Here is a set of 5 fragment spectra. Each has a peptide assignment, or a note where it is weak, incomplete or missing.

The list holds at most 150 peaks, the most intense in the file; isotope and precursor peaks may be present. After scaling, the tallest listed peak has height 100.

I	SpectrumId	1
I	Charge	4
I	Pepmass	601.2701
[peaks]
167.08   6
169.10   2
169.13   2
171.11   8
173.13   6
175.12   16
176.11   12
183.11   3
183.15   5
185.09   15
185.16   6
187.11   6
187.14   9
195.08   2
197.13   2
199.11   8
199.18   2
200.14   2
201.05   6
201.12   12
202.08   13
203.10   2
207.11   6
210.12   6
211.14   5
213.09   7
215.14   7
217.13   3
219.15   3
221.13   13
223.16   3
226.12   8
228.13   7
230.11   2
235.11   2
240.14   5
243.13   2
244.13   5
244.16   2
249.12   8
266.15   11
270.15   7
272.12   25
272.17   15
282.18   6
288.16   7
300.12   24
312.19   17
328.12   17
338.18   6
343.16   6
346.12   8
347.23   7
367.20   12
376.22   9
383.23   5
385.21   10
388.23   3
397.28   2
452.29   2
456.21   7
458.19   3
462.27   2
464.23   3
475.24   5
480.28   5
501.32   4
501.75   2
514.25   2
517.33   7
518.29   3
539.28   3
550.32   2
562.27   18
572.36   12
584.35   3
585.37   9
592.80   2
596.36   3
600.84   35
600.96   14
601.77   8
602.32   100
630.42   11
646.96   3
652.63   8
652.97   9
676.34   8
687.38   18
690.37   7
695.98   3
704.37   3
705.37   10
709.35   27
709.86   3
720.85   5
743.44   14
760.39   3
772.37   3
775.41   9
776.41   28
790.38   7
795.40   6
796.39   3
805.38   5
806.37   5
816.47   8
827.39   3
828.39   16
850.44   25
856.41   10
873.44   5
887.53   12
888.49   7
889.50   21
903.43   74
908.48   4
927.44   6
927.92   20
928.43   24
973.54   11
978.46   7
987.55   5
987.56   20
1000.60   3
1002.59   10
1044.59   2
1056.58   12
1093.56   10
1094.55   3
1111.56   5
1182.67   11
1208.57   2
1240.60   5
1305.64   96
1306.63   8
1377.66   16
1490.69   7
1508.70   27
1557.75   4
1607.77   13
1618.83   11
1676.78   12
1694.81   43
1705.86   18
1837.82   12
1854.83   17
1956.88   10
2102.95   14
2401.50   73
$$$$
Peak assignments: 1694.81 -> y14+, 1508.70 -> y12+, 272.12 -> a3+, 300.12 -> b3+, 928.43 -> y15++ iso1, 927.92 -> y15++, 1854.83 -> y15+, 1377.66 -> y11+, 2102.95 -> y17+, 1607.77 -> y13+, 1837.82 -> y15-NH3+, 1676.78 -> y14-H2O+, 1093.56 -> y9-H2O+, 652.97 -> y16+++ iso1, 376.22 -> y3+, 226.12 -> y5+++, 652.63 -> y16+++, 676.34 -> y5+, 1490.69 -> y12-H2O+, 270.15 -> y4++, 790.38 -> y6+, 978.46 -> y16++, 201.05 -> b2+, 927.44 -> y7+, 1111.56 -> y9+, 1240.60 -> y10+, 464.23 -> y7++, 539.28 -> y4+, 772.37 -> y6-H2O+, 1094.55 -> y9-H2O+ iso1
Rank 1: (+27.99)-GDVFTC(+57.02)SVMHEALHNHYTQK
ID confidence: more likely than not
Lower-ranked matches: none

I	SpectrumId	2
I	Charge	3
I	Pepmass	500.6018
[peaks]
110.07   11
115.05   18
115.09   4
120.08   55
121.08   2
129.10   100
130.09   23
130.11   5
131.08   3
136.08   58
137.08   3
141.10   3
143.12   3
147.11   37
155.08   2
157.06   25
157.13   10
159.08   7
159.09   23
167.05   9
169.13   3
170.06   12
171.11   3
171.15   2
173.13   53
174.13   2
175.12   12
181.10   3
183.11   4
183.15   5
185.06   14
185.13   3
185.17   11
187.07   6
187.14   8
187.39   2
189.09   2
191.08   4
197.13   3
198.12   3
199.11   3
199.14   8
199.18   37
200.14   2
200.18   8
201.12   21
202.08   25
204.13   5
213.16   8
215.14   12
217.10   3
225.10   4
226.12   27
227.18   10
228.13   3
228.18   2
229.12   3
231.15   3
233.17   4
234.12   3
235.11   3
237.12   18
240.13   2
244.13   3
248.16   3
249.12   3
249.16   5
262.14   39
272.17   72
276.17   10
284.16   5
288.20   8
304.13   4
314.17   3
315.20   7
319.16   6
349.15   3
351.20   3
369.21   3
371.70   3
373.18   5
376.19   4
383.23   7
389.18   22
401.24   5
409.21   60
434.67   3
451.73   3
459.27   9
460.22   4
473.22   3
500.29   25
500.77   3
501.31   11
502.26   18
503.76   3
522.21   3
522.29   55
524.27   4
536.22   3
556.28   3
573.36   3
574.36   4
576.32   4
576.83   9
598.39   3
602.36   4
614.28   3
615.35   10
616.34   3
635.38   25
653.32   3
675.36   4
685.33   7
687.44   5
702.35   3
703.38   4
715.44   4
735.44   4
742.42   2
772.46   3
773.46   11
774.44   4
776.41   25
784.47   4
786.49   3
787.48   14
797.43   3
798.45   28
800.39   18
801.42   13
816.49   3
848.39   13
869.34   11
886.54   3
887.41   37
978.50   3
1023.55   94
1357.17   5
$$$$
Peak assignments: 129.10 -> y1-H2O+, 1023.55 -> y8+, 409.21 -> y3+, 136.08 -> immonium Y, 120.08 -> immonium F, 522.29 -> y4+, 262.14 -> y2+, 147.11 -> y1+, 202.08 -> b2+, 635.38 -> y5+, 130.09 -> y1-NH3+, 389.18 -> int(PQY), 502.26 -> int(PQYL), 185.06 -> b2-NH3+, 848.39 -> b7-NH3+, 615.35 -> int(PQYLI), 685.33 -> b6-NH3+, 130.11 -> y1-H2O+ iso1, 576.32 -> y9++, 460.22 -> b4-NH3+, 376.19 -> int(IFD), 244.13 -> y2-H2O+, 349.15 -> b3+, 137.08 -> immonium Y iso1, 978.50 -> b8+, 121.08 -> immonium F iso1
Rank 1: SNFKPQYLIFDK
ID confidence: almost certain
Lower-ranked matches: none
Mass error: +1.0 ppm
Termini: one end was not made by the enzyme

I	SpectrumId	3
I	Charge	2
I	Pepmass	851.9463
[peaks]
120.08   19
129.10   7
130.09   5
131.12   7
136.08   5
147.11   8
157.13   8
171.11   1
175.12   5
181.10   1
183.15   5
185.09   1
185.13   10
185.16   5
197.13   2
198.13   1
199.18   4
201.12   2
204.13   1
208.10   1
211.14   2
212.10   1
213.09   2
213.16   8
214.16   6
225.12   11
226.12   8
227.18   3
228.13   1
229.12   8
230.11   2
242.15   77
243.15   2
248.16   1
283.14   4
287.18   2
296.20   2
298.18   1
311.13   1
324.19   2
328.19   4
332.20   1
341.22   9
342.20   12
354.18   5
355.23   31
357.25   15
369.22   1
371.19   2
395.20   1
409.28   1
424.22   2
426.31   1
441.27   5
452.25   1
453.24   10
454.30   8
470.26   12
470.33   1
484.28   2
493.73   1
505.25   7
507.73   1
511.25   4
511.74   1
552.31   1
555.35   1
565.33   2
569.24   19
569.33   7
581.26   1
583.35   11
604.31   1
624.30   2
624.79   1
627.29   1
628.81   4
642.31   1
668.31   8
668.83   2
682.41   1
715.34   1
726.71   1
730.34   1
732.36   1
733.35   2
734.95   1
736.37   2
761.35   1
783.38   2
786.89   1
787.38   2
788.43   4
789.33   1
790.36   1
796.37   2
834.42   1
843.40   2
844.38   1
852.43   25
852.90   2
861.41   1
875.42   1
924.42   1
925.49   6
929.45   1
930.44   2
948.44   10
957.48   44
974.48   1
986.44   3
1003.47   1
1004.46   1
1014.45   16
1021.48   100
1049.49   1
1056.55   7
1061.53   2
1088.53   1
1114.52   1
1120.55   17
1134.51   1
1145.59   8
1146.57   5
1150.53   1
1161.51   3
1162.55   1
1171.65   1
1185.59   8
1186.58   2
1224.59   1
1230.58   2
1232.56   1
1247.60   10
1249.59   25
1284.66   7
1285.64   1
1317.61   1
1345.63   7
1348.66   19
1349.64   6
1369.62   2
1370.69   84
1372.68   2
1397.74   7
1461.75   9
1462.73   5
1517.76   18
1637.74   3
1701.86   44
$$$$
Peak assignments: 1021.48 -> y8+, 242.15 -> b2+, 957.48 -> y8-CH4SO+, 355.23 -> b3+, 1249.59 -> y10+, 569.24 -> y4+, 1348.66 -> y11+, 1120.55 -> y9+, 470.26 -> int(QIVE), 342.20 -> int(IVE), 583.35 -> b5+, 225.12 -> b2-NH3+, 341.22 -> int(QIV), 1461.75 -> y12+, 454.30 -> b4+, 1185.59 -> y10-CH4SO+, 668.31 -> y5+, 147.11 -> y1+, 1056.55 -> y9-CH4SO+, 129.10 -> y1-H2O+, 1284.66 -> y11-CH4SO+, 505.25 -> y4-CH4SO+, 1397.74 -> y12-CH4SO+, 214.16 -> a2+, 354.18 -> int(PQQ), 441.27 -> int(IVEV), 130.09 -> y1-NH3+, 328.19 -> int(VEV), 511.25 -> y8++, 324.19 -> int(IVE-H2O), 243.15 -> b2+ iso1, 565.33 -> b5-H2O+, 796.37 -> y6+, 924.42 -> y7+, 627.29 -> int(PQQVC(+71.04)), 248.16 -> y2+, 1004.46 -> y8-NH3+, 786.89 -> y13-NH3++, 1232.56 -> y10-NH3+, 395.20 -> y3+, 1003.47 -> y8-H2O+, 682.41 -> b6+, 604.31 -> y5-CH4SO+, 426.31 -> a4+
Rank 1: IQIVEVPQQVC(+71.04)M(+15.99)TK
ID confidence: highly likely
Lower-ranked matches: none
Mass error: -0.8 ppm

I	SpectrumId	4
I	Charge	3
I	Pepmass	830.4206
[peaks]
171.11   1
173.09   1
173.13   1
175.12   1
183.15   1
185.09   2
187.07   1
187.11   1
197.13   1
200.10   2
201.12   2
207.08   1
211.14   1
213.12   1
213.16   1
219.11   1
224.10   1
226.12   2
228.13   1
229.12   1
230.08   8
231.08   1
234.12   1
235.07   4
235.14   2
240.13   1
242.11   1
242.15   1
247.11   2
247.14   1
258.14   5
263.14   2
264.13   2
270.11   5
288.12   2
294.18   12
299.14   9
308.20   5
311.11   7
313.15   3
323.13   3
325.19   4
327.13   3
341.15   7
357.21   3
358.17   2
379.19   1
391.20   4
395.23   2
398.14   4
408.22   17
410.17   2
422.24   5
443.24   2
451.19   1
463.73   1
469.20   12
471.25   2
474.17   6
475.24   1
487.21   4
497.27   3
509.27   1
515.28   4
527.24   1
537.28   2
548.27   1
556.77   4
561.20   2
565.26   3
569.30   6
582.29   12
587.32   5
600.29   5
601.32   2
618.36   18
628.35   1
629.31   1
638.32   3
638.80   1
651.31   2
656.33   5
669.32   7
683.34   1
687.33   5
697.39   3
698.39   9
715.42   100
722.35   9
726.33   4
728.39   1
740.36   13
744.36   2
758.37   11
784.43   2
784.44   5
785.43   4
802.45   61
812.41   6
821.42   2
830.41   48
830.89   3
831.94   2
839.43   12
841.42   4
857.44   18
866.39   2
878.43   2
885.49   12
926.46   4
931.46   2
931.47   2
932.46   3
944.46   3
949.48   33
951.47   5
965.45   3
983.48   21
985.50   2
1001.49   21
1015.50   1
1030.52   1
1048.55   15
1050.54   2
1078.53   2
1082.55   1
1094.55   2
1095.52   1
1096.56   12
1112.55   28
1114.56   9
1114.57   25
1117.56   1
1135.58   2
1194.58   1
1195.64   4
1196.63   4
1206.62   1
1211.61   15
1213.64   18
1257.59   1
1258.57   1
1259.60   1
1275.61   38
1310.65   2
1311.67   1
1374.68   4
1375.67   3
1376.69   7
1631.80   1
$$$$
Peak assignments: 715.42 -> y6+, 802.45 -> y7+, 1275.61 -> y10+, 949.48 -> y8+, 1112.55 -> y9+, 1114.57 -> b12+, 983.48 -> b11-H2O+, 1001.49 -> b11+, 1213.64 -> b13+, 857.44 -> b9+, 618.36 -> y5+, 408.22 -> y3+, 1211.61 -> y10-CH4SO+, 1048.55 -> y9-CH4SO+, 740.36 -> b8-H2O+, 469.20 -> b5-H2O+, 1096.56 -> b12-H2O+, 885.49 -> y8-CH4SO+, 839.43 -> b9-H2O+, 582.29 -> b6-H2O+, 294.18 -> y2+, 758.37 -> b8+, 299.14 -> int(YY-CO), 698.39 -> y6-NH3+, 669.32 -> b7-H2O+, 311.11 -> int(YM(+15.99)), 1376.69 -> b14+, 341.15 -> b4-H2O+, 474.17 -> int(YYM(+15.99)), 258.14 -> int(SAV), 270.11 -> b3-H2O+, 784.44 -> y7-H2O+, 422.24 -> int(PPLN), 600.29 -> b6+, 687.33 -> b7+, 308.20 -> int(PPL), 487.21 -> b5+, 398.14 -> int(YM(+15.99)S), 1374.68 -> y11+, 785.43 -> y7-NH3+, 1195.64 -> b13-H2O+, 235.07 -> int(M(+15.99)S), 926.46 -> b10-H2O+, 325.19 -> int(PLN), 391.20 -> y3-NH3+, 556.77 -> y9++, 327.13 -> int(YY), 638.32 -> y10++, 357.21 -> int(VSGL), 932.46 -> y8-NH3+, 944.46 -> b10+, 200.10 -> int(AQ), 288.12 -> b3+, 561.20 -> int(YYM(+15.99)S), 201.12 -> int(LS), 263.14 -> int(VY), 443.24 -> y8-CH4SO++, 235.14 -> int(VY-CO), 185.09 -> int(SP), 931.47 -> y8-H2O+, 171.11 -> int(AV), 183.15 -> int(PL-CO), 548.27 -> y9-NH3++, 475.24 -> y8++, 1257.59 -> y10-H2O+, 240.13 -> int(SAV-H2O), 211.14 -> int(PL), 173.13 -> int(LS-CO), 228.13 -> int(LN), 629.31 -> y10-H2O++, 173.09 -> int(TA), 1095.52 -> y9-NH3+, 1258.57 -> y10-NH3+, 207.08 -> int(M(+15.99)S-CO), 1631.80 -> y14+, 187.07 -> b2+, 213.16 -> int(LV), 242.15 -> int(QL), 187.11 -> int(VS)
Rank 1: EGTAQLSAVSGLVYYM(+15.99)SPPLNFK via the M+1 peak
ID confidence: almost certain
Lower-ranked matches: none

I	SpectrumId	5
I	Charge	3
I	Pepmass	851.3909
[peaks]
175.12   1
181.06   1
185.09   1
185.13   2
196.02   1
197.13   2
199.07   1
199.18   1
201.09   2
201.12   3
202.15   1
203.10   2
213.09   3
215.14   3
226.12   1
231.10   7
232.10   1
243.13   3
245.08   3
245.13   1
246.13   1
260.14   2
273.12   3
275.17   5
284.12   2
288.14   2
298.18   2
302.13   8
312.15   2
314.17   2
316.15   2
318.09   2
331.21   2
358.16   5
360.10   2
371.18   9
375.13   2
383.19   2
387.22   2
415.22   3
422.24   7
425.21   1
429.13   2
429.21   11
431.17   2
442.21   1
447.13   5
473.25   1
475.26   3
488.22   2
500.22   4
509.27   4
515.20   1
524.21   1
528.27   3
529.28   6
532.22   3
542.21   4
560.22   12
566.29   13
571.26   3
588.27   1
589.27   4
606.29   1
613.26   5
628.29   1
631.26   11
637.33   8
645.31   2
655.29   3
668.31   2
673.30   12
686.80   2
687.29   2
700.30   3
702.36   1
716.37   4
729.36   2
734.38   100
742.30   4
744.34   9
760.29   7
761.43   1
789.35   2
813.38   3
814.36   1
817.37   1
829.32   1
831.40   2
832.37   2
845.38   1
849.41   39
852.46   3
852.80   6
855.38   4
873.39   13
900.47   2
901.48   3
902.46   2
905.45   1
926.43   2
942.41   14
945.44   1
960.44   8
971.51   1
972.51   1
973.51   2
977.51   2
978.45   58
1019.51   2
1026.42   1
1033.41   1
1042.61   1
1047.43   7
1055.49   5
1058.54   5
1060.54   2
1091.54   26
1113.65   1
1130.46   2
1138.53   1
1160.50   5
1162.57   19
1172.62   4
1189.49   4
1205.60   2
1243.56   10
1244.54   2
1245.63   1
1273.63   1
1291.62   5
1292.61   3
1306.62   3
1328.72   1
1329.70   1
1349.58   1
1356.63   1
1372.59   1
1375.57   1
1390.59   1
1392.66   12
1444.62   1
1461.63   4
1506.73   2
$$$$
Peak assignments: 734.38 -> y8+, 978.45 -> y10+, 849.41 -> y9+, 1091.54 -> y11+, 1162.57 -> y12+, 566.29 -> y6+, 873.39 -> b8+, 560.22 -> b5+, 673.30 -> b6+, 1392.66 -> y14+, 1243.56 -> b11-H2O+, 744.34 -> b7+, 960.44 -> y10-H2O+, 302.13 -> int(TEA), 637.33 -> y7+, 1047.43 -> b9+, 422.24 -> y4+, 231.10 -> int(TE), 358.16 -> int(DEL), 447.13 -> int(SDDE), 1160.50 -> b10+, 1291.62 -> y13+, 275.17 -> y3+, 509.27 -> y5+, 716.37 -> y8-H2O+, 542.21 -> b5-H2O+, 1461.63 -> b13+, 855.38 -> b8-H2O+, 655.29 -> b6-H2O+, 245.08 -> int(DE), 213.09 -> int(DP), 243.13 -> int(EL), 201.12 -> b2+, 215.14 -> int(IT), 415.22 -> int(ITEA), 532.22 -> a5+, 201.09 -> int(AE), 431.17 -> b4+, 260.14 -> int(C(+71.04)I-CO), 318.09 -> int(SDD), 288.14 -> int(C(+71.04)I), 197.13 -> int(IT-H2O), 284.12 -> int(DPA), 185.13 -> int(LA), 314.17 -> int(ELA), 645.31 -> a6+, 360.10 -> int(DDE), 203.10 -> int(TE-CO), 488.22 -> int(LAEC(+71.04)), 831.40 -> y9-H2O+, 375.13 -> int(AEC(+71.04)), 316.15 -> b3+, 1390.59 -> b12+, 425.21 -> y9++, 1372.59 -> b12-H2O+, 226.12 -> int(PAG), 845.38 -> p-H2O+++, 185.09 -> int(DP-CO), 232.10 -> int(TE) iso1
Rank 1: ISDDELAEC(+71.04)ITEAIEDPAGSFGAK
ID confidence: highly likely
Lower-ranked matches: none
Mass error: -5.0 ppm

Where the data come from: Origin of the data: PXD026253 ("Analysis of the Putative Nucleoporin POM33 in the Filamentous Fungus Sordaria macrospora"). The biological material was derived from Sordaria macrospora. Digested with trypsin. The mass spectrometer used for acquisition was Q Exactive HF. Fragment m/z values are singly charged equivalents where a charge could be assigned, and as recorded otherwise.